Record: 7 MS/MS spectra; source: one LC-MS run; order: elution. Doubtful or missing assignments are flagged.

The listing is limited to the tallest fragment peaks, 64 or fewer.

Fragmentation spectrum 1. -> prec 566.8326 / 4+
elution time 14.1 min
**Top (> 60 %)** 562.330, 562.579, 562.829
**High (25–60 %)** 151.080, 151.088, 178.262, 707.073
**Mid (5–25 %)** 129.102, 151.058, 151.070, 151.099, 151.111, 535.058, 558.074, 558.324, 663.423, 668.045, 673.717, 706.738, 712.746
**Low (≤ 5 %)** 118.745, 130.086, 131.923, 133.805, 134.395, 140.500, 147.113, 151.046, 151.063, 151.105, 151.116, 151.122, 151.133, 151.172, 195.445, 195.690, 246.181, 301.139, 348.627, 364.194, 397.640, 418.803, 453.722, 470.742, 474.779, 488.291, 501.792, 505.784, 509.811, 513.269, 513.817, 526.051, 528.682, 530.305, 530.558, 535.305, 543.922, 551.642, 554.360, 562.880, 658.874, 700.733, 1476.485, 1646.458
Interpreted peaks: none made
Peptide: none found
Observed mass: 2263.301 Da

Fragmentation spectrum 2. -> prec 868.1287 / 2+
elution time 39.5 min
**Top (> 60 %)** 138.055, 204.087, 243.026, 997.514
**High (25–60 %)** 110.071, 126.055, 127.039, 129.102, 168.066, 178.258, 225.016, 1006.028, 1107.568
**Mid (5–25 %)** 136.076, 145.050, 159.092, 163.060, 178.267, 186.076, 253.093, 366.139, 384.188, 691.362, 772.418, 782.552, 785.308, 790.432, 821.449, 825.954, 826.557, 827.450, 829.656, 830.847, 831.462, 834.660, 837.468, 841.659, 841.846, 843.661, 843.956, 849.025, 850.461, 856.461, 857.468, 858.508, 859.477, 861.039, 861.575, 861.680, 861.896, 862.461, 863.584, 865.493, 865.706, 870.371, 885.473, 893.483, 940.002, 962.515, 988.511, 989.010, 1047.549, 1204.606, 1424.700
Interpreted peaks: none made
Peptide: unidentified
Observed mass: 1734.243 Da

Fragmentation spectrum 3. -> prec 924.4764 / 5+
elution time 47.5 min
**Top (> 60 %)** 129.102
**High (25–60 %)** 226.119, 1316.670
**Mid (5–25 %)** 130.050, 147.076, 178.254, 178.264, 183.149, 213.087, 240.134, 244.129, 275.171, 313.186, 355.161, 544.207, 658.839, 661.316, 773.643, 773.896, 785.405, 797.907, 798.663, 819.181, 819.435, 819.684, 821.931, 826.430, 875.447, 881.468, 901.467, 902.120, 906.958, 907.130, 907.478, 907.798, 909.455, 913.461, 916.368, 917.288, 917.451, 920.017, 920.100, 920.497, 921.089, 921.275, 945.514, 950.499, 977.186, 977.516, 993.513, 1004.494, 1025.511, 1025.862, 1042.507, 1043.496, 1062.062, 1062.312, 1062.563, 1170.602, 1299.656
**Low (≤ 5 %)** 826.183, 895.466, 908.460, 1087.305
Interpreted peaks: none made
Peptide: unknown
Observed mass: 4617.346 Da

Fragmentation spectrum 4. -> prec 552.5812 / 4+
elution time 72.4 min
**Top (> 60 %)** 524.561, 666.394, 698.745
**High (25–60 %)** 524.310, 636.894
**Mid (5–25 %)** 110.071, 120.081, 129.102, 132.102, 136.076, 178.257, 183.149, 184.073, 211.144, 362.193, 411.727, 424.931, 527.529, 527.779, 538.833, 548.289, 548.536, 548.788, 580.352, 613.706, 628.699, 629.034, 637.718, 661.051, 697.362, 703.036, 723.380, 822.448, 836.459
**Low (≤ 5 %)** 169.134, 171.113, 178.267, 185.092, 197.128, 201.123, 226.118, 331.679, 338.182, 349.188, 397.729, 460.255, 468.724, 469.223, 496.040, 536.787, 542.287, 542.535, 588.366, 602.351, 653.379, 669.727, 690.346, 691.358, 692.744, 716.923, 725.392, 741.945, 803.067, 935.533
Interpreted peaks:
120.08 Imm-F
132.10 y(1)
169.13 int VP-CO
183.15 a(2)
185.09 int PS
197.13 int VP
211.14 b(2)
424.93 y(11)³⁺
524.31 y(19)⁴⁺
524.56 y(19)⁴⁺+i
538.83 y(9)²⁺
588.37 y(10)²⁺
613.71 y(16)³⁺
636.89 y(11)²⁺
666.39 y(18)³⁺
692.74 b(19)³⁺
698.75 y(19)³⁺
836.46 b(8)
935.53 b(9)
Peptide: LPSAPRDVVPVLVSSRFVRL, probability 0.90
Elemental formula: C101H171N29O26 | Cleavages seen: 8 of 19 | Taxon: Homo sapiens | Observed mass: 2206.296 Da

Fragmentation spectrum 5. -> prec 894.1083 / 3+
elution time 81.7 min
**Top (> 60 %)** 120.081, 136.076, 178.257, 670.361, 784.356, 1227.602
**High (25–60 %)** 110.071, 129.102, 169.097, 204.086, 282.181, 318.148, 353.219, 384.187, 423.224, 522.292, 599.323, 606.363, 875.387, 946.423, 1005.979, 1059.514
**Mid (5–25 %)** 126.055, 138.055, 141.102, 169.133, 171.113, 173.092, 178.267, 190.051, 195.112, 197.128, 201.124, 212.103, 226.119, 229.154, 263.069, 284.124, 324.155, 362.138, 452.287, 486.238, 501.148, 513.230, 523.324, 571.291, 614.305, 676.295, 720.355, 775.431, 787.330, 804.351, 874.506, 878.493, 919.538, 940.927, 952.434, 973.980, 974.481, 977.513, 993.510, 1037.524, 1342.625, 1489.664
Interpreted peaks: none made
Peptide: no confident match
Observed mass: 2679.303 Da

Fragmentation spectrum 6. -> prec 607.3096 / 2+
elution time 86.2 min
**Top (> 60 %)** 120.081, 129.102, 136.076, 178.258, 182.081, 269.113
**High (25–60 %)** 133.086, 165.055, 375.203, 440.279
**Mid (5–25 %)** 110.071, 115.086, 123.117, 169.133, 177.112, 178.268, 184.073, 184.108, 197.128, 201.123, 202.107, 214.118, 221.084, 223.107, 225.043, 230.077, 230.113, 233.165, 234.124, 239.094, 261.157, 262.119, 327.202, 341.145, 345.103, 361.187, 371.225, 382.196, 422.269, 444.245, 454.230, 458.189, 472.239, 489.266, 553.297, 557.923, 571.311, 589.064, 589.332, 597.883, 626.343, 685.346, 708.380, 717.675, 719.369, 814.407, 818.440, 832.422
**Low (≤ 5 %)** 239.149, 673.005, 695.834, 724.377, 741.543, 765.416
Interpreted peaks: none made
Peptide: unassigned
Observed mass: 1212.605 Da

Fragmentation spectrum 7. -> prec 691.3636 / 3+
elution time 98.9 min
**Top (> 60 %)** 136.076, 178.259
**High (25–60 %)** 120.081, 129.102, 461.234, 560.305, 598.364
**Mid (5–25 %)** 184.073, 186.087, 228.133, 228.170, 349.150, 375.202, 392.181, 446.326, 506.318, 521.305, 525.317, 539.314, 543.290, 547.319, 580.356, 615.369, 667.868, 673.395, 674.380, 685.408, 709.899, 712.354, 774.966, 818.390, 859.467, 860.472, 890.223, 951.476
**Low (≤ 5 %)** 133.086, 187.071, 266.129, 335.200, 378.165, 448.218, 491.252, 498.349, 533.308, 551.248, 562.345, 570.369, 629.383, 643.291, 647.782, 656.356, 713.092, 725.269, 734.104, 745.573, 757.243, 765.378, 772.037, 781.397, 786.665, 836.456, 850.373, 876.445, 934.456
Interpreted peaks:
120.08 Imm-F
136.08 Imm-Y
186.09 y(2)-H2O
187.07 y(2)-NH3
228.13 b(2)
349.15 int NFS
375.20 b(3)
378.17 int YVD
392.18 int DYL
448.22 int NFSV
461.23 y(4)
491.25 int VDYL
543.29 b(5)-H2O
560.31 y(5)
656.36 y(6)-NH3
673.40 y(6)
674.38 b(6)
836.46 y(7)
859.47 b(8)
934.46 y(8)-NH3
951.48 y(8)
Peptide: INFSVIGQYVDYLVKEQG, probability 0.99
Elemental formula: C96H146N22O29 | Cleavages seen: 9 of 17 | Taxon: Homo sapiens | Observed mass: 2071.069 Da

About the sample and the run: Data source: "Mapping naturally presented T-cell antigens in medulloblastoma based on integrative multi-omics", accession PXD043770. The sample comes from Homo sapiens. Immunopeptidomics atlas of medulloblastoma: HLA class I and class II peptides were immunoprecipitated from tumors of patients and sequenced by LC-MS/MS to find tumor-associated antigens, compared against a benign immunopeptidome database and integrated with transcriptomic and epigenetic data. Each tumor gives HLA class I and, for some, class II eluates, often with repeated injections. Sample details: material: brain tumor tissue; clinical group: medulloblastoma; extract: HLA class II immunoprecipitation (Tü39 and L243). Take into account that no protease digestion was applied to these peptides. Fragmentation: HCD; instrument: Orbitrap Fusion Lumos.